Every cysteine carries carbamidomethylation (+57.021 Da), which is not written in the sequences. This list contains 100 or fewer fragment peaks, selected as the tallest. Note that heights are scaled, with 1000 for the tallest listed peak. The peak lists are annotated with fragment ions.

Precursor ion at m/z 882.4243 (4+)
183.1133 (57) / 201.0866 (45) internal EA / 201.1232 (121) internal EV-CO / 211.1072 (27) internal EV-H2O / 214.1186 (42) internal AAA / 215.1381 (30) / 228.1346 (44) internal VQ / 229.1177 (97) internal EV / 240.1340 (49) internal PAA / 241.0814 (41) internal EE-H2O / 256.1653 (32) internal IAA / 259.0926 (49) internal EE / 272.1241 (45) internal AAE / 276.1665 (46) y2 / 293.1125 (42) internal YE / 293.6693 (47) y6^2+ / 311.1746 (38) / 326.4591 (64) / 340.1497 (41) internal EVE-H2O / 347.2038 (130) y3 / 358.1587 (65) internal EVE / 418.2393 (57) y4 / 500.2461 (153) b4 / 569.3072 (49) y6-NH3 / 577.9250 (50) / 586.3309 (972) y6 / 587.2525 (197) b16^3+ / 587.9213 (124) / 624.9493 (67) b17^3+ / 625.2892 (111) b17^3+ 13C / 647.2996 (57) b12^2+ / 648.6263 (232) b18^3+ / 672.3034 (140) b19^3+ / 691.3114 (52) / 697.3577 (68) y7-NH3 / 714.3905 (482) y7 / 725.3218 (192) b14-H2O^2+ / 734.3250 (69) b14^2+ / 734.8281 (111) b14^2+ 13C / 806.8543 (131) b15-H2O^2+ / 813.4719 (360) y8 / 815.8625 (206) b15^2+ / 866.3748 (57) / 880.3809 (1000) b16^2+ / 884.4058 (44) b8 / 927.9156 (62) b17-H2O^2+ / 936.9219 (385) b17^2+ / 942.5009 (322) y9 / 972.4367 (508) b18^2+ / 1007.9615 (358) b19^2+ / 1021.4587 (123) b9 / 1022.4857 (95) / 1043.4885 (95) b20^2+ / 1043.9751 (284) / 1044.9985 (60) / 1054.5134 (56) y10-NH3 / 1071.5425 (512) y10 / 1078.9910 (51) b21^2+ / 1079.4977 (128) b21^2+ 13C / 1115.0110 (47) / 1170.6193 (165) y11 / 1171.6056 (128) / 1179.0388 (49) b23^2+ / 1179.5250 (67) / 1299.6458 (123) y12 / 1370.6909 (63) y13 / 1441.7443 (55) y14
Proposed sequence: LRDDSPEAHSGQSSYEIAAAAAEVEEVQPAAATR, near certain, 99%
Modified residues: none
Calculated mass: 3525.6608 Da
Explained intensity: 88%
Bond coverage: 22 of 33
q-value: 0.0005
Precursor neutral mass: 3525.668 Da
Stretches of unproven order: L1-D4, S5-A8, S10-Q12, P29-A30, T33-R34

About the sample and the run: Peptides were generated by digestion with trypsin. The peptide ions were fragmented by HCD; the mass spectrometer was Q Exactive.